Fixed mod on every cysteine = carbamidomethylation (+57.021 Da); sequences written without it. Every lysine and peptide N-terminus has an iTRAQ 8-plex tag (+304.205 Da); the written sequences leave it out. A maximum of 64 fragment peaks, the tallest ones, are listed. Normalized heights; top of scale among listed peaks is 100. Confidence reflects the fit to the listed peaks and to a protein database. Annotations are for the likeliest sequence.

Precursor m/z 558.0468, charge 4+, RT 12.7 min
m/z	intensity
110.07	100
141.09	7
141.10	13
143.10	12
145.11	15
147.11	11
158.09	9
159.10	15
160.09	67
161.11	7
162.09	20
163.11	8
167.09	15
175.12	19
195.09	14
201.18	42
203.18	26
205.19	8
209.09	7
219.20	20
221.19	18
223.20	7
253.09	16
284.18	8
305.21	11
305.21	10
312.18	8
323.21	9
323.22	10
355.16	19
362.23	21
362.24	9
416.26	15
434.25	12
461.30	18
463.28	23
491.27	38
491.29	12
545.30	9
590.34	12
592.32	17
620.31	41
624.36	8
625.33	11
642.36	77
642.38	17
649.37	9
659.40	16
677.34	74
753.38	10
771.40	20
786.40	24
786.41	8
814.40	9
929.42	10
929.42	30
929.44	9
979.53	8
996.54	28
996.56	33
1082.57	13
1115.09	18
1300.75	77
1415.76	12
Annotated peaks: Imm-H at 110.07, y5 at 642.36, y8 at 1300.75, b4 at 677.34, b3 at 620.31, b2 at 491.27, b6 at 929.42, a5 at 786.40, a2 at 463.28, b1 at 362.23, y6 at 771.40, y1 at 175.12, int. PEQ at 355.16, y8-NH3²⁺ at 642.38, a3 at 592.32, int. PKE at 659.40, int. HD at 253.09, y3 at 416.26, int. GH at 195.09, y8³⁺ at 434.25, y9 at 1415.76, y5-NH3 at 625.33, intact tag at 305.21, y6-H2O at 753.38, y4 at 545.30, b5 at 814.40, y1-NH3 at 158.09
Candidate peptides:
* GEEGHDPKEPEQLR (prob. 99%)
Formula: C81[13C]14H153N27[15N]2O32 | Matched intensity: 57% | Cleavages seen: 11 of 13 | Measured neutral mass: 2228.158 Da | Residues whose order the peaks leave open: P7-K8, Q12-L13

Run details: Species: Mus musculus. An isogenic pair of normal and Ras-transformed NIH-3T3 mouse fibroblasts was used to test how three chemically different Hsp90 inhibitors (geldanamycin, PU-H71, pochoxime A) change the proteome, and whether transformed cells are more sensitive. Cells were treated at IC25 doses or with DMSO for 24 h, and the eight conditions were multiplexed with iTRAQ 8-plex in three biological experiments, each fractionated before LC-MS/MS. Recorded for this sample: material: cultured fibroblast cells; time: 24 h treatment; medium: DMEM with 10% fetal bovine serum; mixed in run: normal NIH-3T3 and Ras-transformed NIH-3T3 cells treated with vehicle (DMSO), geldanamycin, PU-H71 or pochoxime A. Digest: trypsin. The instrument in this experiment was TripleTOF 5600.